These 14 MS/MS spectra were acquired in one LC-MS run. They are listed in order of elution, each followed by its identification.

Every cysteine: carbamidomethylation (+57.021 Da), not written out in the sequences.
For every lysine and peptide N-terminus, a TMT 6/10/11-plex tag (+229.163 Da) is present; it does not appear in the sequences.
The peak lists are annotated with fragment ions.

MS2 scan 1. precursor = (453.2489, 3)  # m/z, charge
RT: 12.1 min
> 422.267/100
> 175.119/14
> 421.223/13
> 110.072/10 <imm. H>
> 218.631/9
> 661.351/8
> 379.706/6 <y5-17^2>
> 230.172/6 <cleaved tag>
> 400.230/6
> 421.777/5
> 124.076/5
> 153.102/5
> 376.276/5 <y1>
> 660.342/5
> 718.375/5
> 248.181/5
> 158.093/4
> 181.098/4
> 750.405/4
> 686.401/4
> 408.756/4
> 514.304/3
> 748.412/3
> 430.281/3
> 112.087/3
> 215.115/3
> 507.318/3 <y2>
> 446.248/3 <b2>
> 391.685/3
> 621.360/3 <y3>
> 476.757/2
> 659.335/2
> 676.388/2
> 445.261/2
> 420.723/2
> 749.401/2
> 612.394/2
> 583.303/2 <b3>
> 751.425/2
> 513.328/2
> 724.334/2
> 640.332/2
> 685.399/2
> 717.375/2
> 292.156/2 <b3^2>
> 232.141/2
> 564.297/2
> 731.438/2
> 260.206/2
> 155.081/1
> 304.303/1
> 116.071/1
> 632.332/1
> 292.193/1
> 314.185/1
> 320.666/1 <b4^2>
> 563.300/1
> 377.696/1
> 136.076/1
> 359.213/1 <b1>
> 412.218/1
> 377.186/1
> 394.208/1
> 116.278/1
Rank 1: ESHGPNMK
Confidence in the match: 90%
Close rivals: nothing close
Calculated monoisotopic mass: 1356.7226 Da; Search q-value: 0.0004; Residues the ladder does not order: none

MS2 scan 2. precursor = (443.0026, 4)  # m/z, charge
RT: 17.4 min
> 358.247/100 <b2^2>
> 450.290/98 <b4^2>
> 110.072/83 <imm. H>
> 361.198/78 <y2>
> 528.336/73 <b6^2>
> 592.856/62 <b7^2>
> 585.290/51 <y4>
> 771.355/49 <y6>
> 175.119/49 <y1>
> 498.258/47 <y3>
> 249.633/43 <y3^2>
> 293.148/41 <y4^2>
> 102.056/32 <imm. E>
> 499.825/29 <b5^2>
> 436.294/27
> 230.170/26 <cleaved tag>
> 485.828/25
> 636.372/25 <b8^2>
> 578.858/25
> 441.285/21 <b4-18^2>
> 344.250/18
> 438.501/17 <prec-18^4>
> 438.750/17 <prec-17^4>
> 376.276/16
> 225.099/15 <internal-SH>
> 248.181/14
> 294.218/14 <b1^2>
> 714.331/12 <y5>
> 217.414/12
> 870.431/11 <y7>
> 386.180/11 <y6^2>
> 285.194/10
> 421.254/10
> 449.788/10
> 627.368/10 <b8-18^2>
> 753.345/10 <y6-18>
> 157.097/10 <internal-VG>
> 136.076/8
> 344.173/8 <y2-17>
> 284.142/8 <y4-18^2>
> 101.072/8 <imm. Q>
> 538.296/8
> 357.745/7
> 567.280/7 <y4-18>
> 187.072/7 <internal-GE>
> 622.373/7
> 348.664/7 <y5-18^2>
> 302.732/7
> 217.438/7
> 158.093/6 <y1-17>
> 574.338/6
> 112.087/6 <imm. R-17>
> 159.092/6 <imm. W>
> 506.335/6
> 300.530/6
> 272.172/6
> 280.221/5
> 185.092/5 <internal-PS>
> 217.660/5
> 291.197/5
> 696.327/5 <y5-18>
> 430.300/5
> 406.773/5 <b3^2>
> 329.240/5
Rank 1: KQPSVGESHWR
Confidence in the match: 99%
Close rivals: nothing close
Calculated monoisotopic mass: 1767.9786 Da; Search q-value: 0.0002; Residues the ladder does not order: none

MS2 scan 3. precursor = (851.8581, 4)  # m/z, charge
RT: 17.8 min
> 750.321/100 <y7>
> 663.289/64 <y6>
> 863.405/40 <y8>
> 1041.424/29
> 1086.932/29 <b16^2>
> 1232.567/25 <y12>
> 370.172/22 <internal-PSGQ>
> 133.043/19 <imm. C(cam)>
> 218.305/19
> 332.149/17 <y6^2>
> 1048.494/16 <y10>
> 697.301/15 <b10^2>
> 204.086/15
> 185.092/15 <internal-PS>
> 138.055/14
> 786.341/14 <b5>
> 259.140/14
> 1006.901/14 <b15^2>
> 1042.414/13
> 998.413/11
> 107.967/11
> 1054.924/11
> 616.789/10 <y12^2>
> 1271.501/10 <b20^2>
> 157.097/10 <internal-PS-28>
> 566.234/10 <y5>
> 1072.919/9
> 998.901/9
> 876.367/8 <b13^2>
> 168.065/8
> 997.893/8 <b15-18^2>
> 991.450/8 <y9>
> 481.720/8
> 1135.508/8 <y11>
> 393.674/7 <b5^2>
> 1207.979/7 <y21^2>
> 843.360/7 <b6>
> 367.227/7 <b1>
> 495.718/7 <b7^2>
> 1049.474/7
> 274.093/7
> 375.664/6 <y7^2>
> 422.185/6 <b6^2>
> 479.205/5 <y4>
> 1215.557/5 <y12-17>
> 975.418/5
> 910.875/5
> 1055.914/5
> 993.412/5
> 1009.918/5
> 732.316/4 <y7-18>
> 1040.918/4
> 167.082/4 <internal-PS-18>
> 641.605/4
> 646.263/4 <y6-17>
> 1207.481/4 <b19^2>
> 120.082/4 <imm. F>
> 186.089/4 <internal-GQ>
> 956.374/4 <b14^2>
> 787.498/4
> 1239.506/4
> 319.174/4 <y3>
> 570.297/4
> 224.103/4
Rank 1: HSCGDGFCSRPNM(+15.99)CTCPSGQISPSCGSR
Confidence in the match: 99%
Close rivals: nothing close
Calculated monoisotopic mass: 3403.3882 Da; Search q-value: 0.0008; Residues the ladder does not order: S2-D5, C8-R10, P11-M13, G26-R28

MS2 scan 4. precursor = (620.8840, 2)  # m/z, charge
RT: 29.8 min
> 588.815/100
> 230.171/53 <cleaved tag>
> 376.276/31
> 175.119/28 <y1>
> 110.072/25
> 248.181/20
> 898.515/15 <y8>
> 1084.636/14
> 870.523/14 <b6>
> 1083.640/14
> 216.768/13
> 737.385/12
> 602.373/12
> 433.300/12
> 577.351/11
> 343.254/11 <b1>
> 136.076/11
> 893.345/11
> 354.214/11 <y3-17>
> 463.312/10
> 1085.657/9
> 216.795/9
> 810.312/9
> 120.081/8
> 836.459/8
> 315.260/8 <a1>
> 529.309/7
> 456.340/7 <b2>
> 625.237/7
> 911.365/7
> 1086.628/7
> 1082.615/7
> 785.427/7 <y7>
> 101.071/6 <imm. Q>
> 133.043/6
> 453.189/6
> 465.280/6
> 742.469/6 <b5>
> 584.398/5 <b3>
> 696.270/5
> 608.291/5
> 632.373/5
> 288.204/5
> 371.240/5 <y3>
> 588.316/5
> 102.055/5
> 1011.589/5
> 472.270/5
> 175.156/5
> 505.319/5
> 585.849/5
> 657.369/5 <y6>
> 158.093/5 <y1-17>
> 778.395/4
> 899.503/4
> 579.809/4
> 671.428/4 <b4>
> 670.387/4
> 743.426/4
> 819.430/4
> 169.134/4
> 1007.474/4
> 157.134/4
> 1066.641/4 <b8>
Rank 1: LLQSAQPVR
Confidence in the match: 99%
Close rivals: nothing close
Calculated monoisotopic mass: 1239.7502 Da; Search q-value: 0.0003; Residues the ladder does not order: P7-V8

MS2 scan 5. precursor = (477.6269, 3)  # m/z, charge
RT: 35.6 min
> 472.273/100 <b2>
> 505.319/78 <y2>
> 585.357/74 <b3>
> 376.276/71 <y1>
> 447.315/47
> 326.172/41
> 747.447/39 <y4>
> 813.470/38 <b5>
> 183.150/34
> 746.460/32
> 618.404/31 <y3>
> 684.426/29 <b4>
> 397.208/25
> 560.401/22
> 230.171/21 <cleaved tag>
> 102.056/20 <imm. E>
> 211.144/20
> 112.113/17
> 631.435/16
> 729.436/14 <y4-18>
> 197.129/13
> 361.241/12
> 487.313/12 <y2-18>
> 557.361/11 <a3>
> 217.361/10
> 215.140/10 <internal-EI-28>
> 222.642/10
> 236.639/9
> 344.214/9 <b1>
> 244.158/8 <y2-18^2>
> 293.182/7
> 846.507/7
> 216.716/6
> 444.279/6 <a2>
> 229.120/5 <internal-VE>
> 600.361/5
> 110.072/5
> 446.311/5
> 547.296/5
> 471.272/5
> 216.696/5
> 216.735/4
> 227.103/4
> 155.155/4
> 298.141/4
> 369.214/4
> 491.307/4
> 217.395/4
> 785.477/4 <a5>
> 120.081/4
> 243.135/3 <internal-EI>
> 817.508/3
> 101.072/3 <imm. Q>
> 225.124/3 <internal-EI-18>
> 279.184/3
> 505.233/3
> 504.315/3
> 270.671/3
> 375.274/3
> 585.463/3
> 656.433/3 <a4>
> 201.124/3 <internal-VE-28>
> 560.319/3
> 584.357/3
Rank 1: NQLVEIEK
Confidence in the match: 99%
Close rivals: nothing close
Calculated monoisotopic mass: 1429.8546 Da; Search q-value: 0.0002; Residues the ladder does not order: none

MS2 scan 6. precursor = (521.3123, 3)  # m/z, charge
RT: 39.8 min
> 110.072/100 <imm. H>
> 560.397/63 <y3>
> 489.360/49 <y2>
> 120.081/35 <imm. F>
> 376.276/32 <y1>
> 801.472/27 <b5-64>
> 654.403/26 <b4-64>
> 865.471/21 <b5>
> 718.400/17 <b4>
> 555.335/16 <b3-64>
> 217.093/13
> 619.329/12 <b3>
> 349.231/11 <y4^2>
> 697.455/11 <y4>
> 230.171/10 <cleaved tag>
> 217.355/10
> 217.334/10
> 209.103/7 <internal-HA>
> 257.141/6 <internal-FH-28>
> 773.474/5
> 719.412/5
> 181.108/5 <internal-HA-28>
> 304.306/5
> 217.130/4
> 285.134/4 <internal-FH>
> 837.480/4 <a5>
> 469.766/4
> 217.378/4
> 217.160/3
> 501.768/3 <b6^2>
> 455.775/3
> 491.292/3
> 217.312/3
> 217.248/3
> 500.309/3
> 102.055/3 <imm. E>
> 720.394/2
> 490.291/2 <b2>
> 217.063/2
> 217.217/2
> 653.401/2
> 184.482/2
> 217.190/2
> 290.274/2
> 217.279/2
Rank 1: M(+15.99)LEVFHAIK
Confidence in the match: 99%
Close rivals: nothing close
Calculated monoisotopic mass: 1560.9104 Da; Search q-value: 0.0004; Residues the ladder does not order: M1-L2

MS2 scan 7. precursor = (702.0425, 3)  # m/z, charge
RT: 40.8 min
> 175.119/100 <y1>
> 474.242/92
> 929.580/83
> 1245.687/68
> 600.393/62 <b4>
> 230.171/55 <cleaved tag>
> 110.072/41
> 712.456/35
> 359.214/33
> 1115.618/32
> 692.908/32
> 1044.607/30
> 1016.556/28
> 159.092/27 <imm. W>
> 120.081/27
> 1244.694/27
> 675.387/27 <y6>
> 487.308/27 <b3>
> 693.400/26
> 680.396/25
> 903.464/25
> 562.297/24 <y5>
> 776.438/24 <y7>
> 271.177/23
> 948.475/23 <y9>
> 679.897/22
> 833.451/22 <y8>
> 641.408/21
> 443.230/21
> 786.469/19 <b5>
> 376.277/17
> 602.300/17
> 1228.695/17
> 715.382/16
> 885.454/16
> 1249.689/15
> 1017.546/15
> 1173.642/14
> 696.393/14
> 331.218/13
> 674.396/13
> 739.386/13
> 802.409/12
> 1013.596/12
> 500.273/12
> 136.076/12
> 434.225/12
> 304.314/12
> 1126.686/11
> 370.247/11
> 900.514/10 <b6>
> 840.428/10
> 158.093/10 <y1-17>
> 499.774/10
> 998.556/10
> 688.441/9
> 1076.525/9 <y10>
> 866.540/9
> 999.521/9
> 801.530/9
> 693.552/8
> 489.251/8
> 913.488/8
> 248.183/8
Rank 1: GSLLWNQQDGTLSATQR
Confidence in the match: 99%
Close rivals: nothing close
Calculated monoisotopic mass: 2103.0912 Da; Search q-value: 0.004; Residues the ladder does not order: G1-L3, S13-Q16
Looks chimeric with: VNVVAPGFIHTDM(+15.99)TK, charge 3, m/z 701.73; its peaks: y1 376.277, b5 712.456, y4 739.386, b8 1013.596, b9 1126.686

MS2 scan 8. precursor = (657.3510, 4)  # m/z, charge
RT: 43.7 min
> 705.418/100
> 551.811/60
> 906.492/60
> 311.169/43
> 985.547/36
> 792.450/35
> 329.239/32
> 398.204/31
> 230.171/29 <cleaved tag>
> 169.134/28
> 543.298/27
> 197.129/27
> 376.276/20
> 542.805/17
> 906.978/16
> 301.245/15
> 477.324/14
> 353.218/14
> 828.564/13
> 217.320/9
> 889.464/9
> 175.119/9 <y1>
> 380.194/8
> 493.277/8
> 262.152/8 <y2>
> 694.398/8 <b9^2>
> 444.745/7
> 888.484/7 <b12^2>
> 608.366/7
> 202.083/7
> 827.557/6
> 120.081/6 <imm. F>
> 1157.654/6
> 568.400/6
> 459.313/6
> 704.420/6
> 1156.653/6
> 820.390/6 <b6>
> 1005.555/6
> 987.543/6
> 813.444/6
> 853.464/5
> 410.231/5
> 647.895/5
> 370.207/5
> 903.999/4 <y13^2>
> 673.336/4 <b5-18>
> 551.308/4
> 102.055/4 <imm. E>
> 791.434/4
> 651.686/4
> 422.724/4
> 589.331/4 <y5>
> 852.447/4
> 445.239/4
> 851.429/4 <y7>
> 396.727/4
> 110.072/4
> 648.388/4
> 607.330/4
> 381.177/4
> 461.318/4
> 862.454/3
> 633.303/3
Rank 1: ATDSSEPLKPYQDFVIDSR
Confidence in the match: 90%
Close rivals: nothing close
Calculated monoisotopic mass: 2625.3692 Da; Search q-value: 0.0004; Residues the ladder does not order: A1-E6, P7-K9, P10-Q12, D13-F14, V15-D17

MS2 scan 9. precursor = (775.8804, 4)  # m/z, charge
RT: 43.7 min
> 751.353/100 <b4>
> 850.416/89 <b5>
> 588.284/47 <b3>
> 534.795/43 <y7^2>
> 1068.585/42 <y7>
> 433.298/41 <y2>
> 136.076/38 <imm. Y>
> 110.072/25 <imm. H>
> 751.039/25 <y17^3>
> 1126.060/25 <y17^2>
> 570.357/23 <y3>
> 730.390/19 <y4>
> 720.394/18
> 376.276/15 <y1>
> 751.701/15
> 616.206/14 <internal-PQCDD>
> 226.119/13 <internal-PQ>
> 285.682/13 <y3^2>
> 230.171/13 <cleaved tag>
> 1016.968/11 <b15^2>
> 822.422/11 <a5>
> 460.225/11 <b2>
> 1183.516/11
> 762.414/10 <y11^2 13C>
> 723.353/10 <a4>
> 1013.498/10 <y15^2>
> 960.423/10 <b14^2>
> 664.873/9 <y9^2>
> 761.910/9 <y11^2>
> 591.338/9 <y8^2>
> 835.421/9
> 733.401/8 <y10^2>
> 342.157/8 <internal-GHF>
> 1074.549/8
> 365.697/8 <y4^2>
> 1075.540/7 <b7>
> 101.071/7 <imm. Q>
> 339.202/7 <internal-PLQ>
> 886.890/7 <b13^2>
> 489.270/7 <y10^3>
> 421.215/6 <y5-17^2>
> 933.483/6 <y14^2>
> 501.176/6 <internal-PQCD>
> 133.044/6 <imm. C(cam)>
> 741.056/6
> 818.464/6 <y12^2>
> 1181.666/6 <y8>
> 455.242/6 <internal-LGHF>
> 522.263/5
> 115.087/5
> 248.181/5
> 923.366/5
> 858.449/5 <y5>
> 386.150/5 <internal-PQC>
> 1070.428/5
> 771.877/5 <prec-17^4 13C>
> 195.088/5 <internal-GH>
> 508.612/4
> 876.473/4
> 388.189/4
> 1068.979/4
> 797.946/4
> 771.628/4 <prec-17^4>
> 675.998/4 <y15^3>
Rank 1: DDQYVPQCDDLGHFIPLQCHGK
Confidence in the match: 99%
Close rivals: nothing close
Calculated monoisotopic mass: 3099.4948 Da; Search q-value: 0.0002; Residues the ladder does not order: D1-D2, P6-Q7, P16-L17

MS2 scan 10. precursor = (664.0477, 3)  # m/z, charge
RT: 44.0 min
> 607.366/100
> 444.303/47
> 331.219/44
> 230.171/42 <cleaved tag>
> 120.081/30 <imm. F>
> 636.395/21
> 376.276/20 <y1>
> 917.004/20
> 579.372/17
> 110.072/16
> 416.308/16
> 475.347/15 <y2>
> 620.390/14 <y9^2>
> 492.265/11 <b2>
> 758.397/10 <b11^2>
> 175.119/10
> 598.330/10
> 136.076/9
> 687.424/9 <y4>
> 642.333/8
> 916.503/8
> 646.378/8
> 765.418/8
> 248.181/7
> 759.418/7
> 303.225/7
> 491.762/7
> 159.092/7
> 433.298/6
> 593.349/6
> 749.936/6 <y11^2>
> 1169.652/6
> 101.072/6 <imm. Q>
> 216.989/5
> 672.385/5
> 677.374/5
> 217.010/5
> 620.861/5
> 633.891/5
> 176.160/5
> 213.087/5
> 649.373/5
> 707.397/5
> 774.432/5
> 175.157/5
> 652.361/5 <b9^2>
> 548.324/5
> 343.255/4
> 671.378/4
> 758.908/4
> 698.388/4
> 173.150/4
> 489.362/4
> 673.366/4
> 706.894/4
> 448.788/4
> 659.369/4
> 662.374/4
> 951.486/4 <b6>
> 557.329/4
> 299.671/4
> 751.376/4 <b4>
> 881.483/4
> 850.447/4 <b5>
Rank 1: FDMQVTVPRPDVK
Confidence in the match: 99%
Close rivals: nothing close
Calculated monoisotopic mass: 1989.1123 Da; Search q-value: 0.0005; Residues the ladder does not order: F1-D2, M3-Q4, V7-R9, P10-D11

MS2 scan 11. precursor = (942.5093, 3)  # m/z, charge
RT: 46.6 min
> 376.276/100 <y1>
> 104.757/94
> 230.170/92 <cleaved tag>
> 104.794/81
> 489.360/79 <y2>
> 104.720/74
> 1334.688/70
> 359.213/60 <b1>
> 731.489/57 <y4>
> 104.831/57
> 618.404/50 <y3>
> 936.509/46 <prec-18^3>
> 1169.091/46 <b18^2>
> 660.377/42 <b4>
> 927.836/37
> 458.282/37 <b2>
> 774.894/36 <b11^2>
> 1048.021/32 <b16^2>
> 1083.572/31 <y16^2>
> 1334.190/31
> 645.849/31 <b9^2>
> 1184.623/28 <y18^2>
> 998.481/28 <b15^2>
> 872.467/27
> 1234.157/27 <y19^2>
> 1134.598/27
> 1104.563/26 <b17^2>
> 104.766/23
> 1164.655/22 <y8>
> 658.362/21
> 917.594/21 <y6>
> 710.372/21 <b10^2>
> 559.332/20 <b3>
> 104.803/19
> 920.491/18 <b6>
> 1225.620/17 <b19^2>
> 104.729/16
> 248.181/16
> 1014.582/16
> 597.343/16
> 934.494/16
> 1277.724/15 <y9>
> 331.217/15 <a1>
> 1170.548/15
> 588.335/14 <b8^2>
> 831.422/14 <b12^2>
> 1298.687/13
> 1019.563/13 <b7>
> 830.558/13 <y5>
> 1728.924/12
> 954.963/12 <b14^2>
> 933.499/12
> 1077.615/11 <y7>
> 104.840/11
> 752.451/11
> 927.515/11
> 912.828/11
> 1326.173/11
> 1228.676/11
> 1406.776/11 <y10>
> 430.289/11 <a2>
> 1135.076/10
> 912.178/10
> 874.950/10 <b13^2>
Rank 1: EVTTPYVRDEELSCSVLELK
Confidence in the match: 95%
Close rivals: nothing close
Calculated monoisotopic mass: 2824.4934 Da; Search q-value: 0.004; Residues the ladder does not order: P5-Y6

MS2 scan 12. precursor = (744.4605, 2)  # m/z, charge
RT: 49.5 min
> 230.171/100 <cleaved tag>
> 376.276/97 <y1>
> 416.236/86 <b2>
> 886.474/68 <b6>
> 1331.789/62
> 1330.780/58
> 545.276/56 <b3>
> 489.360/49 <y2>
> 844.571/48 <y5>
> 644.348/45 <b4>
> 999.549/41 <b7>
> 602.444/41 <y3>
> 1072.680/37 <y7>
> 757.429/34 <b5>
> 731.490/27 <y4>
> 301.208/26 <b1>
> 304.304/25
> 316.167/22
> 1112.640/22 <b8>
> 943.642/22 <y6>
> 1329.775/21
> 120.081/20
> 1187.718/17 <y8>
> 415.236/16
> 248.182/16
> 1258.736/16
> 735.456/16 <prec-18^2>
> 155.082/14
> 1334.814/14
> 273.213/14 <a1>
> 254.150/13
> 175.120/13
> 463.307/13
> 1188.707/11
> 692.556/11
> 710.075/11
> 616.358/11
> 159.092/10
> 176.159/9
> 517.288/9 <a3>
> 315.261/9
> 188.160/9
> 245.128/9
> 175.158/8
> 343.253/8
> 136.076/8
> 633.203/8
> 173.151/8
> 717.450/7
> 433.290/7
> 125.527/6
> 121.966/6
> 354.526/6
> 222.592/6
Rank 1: ADEVLEILK
Confidence in the match: 99%
Close rivals: nothing close
Calculated monoisotopic mass: 1486.9012 Da; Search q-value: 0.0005; Residues the ladder does not order: none

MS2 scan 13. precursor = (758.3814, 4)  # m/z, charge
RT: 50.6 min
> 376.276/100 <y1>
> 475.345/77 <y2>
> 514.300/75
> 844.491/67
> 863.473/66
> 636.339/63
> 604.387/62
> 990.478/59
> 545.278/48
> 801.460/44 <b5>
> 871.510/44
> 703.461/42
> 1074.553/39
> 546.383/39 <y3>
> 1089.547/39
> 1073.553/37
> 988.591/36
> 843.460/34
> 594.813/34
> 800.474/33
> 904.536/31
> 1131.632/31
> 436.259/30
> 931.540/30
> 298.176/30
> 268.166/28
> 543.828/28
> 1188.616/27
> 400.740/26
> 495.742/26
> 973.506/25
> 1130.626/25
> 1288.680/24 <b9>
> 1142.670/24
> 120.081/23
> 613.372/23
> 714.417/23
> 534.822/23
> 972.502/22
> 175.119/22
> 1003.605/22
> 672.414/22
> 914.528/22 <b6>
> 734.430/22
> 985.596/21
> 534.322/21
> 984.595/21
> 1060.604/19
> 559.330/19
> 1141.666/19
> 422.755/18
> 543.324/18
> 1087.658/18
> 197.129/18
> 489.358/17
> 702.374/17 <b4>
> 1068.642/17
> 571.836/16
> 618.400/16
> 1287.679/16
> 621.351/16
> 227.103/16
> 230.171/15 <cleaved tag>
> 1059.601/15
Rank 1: NLMNVLMNESPDPEPDCDALAVK
Confidence in the match: 90%
Close rivals: nothing close
Calculated monoisotopic mass: 3029.4914 Da; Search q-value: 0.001; Residues the ladder does not order: N1-N4, M7-E9, S10-L20
Looks chimeric with: MSINAEDVVVGDLVEVK, charge 3, m/z 759.10; its peaks: y3 604.387, y4 703.461, y7 988.591, b7 990.478, y8 1087.658, b8 1089.547, b9 1188.616, b10 1287.679

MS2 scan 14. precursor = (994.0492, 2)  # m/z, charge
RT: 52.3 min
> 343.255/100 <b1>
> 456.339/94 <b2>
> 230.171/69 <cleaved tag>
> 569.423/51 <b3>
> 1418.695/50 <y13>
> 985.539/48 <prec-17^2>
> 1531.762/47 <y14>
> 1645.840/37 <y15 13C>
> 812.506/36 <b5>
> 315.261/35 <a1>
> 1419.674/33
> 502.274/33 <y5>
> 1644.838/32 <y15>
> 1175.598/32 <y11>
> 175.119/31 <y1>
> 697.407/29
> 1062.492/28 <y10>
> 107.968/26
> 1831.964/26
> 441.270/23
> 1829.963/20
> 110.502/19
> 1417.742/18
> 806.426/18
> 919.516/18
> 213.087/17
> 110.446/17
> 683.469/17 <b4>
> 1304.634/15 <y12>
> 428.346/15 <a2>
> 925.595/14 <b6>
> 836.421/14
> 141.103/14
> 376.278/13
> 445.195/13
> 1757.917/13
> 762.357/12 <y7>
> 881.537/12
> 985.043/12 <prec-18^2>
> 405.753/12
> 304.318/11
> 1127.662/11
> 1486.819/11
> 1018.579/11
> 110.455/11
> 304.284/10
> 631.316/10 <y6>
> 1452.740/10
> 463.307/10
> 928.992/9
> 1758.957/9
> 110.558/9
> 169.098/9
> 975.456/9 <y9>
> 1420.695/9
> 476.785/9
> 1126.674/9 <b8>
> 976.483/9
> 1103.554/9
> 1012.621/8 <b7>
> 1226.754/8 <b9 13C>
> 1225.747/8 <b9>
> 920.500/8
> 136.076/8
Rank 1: LIINELSNVMEANAAR
Confidence in the match: 99%
Close rivals: nothing close
Calculated monoisotopic mass: 1986.0771 Da; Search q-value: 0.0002; Residues the ladder does not order: A12-A15

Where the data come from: The sample comes from Rattus norvegicus. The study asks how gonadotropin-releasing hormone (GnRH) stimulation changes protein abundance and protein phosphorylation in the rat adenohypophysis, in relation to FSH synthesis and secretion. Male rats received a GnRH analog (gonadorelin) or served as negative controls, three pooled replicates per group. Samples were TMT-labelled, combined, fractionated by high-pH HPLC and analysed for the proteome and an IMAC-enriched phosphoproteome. Recorded for this sample: material: adenohypophysis; multiplexed conditions: negative control and GnRH (gonadorelin) treated. enzyme=trypsin. Spectra were recorded on Q Exactive HF using HCD fragmentation.